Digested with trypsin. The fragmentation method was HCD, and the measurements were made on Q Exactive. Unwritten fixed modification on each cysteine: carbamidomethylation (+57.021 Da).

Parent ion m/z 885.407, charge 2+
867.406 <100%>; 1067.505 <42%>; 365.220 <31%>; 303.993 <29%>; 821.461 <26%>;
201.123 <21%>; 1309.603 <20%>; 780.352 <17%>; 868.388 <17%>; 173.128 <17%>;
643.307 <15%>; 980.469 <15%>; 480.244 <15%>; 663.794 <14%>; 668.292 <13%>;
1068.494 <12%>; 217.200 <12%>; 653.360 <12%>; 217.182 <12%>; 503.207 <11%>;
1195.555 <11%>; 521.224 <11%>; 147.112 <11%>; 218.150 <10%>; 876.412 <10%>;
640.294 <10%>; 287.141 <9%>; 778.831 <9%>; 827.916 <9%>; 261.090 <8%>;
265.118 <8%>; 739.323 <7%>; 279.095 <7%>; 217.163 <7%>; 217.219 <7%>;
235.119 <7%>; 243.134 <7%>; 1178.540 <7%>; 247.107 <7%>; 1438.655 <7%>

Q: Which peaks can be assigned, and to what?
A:
- y(1) +K, 147.112
- y(7), 780.352
- y(9) +LS, 980.469
- y(10) +S, 1067.505
- y(11) +Q, 1195.555
- y(12) +N, 1309.603
- y(13) +E, 1438.655
- b(2) +SL, 201.123
- y(11)-NH3, 1178.540
- a(2), 173.128
- precursor-H2O++, 876.412

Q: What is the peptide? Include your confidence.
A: SLMENQSLSGSCESLK
Posterior probability: 99%